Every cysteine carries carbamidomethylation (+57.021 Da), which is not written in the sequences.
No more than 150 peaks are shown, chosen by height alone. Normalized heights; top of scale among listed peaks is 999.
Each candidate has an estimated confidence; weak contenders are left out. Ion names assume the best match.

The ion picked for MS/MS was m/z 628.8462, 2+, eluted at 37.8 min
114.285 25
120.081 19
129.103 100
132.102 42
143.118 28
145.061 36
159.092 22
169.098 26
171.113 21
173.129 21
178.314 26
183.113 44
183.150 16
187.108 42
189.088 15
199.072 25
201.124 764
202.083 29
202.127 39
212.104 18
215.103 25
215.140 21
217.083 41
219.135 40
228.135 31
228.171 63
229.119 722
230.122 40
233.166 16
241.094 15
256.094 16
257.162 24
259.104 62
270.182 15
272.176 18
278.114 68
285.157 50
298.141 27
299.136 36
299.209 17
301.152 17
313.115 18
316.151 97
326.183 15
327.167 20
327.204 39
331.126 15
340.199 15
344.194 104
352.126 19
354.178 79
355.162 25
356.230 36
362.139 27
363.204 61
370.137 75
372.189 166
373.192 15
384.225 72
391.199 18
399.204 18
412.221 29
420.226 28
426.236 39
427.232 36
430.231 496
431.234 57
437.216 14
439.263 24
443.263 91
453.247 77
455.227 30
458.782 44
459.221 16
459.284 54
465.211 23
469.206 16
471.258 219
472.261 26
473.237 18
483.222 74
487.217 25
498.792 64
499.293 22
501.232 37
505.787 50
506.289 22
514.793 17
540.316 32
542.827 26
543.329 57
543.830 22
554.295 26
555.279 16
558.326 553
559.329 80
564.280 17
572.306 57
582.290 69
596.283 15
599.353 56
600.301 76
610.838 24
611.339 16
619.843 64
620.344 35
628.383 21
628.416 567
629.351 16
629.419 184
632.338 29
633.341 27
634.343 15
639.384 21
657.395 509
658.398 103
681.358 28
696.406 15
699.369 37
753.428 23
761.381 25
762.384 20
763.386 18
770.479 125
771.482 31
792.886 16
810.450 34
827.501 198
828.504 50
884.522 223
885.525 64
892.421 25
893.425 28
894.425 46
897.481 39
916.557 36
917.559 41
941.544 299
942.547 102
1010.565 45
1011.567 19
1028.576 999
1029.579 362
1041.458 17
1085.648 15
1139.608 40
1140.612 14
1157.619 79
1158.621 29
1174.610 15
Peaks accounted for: 132.102 is y1, 143.118 is internal GL-CO, 145.061 is internal SG, 171.113 is internal GL, 189.088 is internal ES-CO, 199.072 is internal ES-H2O, 201.124 is a2, 202.083 is internal SGG, 202.127 is a2 isotope, 212.104 is internal PGG, 217.083 is internal ES, 219.135 is y2, 228.135 is internal GGL, 228.171 is internal VK, 229.119 is b2, 230.122 is b2 isotope, 259.104 is internal SGGG, 270.182 is internal GLV, 285.157 is internal GGGL, 298.141 is b3-H2O, 299.136 is internal PGGS, 316.151 is b3, 327.204 is internal GGLV, 331.126 is internal ESGG, 340.199 is internal KPGG, 355.162 is b4-H2O, 412.221 is y5-H2O, 430.231 is y5, 431.234 is y5 isotope, 459.221 is a6, 469.206 is b6-H2O, 487.217 is b6, 505.787 is y12-H2O 2+, 506.289 is y12-H2O 2+ isotope, 514.793 is y12 2+, 540.316 is y6-H2O, 554.295 is b13-H2O 2+, 558.326 is y6, 559.329 is y6 isotope, 572.306 is a7, 582.290 is b7-H2O, 600.301 is b7, 619.843 is prec-H2O 2+, 620.344 is prec-H2O 2+ isotope, 639.384 is y7-H2O, 657.395 is y7, 658.398 is y7 isotope, 681.358 is b8-H2O, 699.369 is b8, 770.479 is y8, 771.482 is y8 isotope, 827.501 is y9, 828.504 is y9 isotope, 884.522 is y10, 885.525 is y10 isotope, 941.544 is y11, 942.547 is y11 isotope, 1010.565 is y12-H2O, 1011.567 is y12-H2O isotope, 1028.576 is y12, 1029.579 is y12 isotope, 1139.608 is y13-H2O, 1140.612 is y13-H2O isotope, 1157.619 is y13, 1158.621 is y13 isotope
Interpretation: VESGGGLVKPGGSL
Estimated confidence: high, 99%
Alternative assignments: none
Calculated mass: 1255.6772 Da | Bond coverage: 11 of 13

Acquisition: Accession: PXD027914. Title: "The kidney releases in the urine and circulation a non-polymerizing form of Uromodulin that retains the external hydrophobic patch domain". The origin of the sample is Homo sapiens. Experimental condition: method: Orbitrap Fusion Lumos, chymotrypsin digest, EThcD. Cleavage enzyme: chymotrypsin. Peptides were fragmented with HCD.